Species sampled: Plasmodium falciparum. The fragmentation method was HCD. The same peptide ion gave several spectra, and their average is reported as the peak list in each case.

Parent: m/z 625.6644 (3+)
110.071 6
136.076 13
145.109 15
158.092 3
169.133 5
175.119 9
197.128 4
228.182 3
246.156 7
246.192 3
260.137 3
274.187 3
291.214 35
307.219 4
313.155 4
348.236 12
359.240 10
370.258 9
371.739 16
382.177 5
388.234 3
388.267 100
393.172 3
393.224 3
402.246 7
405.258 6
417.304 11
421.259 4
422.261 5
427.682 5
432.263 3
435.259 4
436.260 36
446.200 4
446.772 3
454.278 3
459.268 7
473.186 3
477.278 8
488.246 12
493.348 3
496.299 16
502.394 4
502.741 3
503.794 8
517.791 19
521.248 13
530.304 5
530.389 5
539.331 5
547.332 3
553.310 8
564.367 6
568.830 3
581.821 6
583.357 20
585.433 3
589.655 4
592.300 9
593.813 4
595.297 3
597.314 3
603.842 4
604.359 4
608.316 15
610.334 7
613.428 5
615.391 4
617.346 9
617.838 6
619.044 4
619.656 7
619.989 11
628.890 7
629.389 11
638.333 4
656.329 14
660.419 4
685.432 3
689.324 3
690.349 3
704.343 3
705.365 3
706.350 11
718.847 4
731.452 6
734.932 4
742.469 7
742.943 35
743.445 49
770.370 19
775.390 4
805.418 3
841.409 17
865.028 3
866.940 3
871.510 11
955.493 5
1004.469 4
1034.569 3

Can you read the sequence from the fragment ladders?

The precursor at m/z 625.6644, charge 3+, has a neutral mass of 1873.971 Da.

y fragments, read from the C-terminus, starting with one water and one proton (19.018):
y1 175.119: +156.101 = R
y2 246.156: +71.037 = A
y3 359.240: +113.084 = L/I
y4 496.299: +137.059 = H
y? 656.329: +160.030 = a gap that fits C + G (order open)
y? 770.370: +114.041 = N
y? 841.409: +71.039 = A
y? 1004.469: +163.060 = Y
MH+ minus the last y ion: 870.51 = a stretch of undetermined residues

In the b series, reading runs from the N-terminus and begins at a proton (1.007):
b1 417.304: +416.297 = K(+144.10) with the terminal +144.10
b3 613.428: +196.124 = a gap that fits P + V (order open)
b4 742.469: +129.041 = E
b5 871.510: +129.041 = E
b6 1034.569: +163.059 = Y

Together the steps give (+144.10)-K(+144.10)<196.124>EEYAN<160.030>HLAR, with each open stretch written as its mass. Leu and Ile weigh the same, so both are written L.

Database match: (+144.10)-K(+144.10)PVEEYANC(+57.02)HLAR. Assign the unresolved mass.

PV accounts for the 196.124 gap (calc. 196.121).
C(+57.02) accounts for the 160.030 gap (calc. 160.031).
Total: 1873.971 Da calculated, 1873.971 Da from the precursor.

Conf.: secure
Ion assignments:
  175.119 y1
  246.156 y2
  359.240 y3
  496.299 y4
  656.329 y5
  770.370 y6
  841.409 y7
  1004.469 y8
  502.741 y8++
  417.304 b1
  613.428 b3
  307.219 b3++
  742.469 b4
  371.739 b4++
  871.510 b5
  436.260 b5++
  1034.569 b6
  517.791 b6++
  553.310 b7++
  610.334 b8++
  690.349 b9++
  158.092 y1-NH3
  585.433 a3
  619.656 prec-H2O+++
  619.989 prec-NH3+++
  689.324 internal-PVEEYA
  110.071 H immonium
  136.076 Y immonium
  145.109 cleaved tag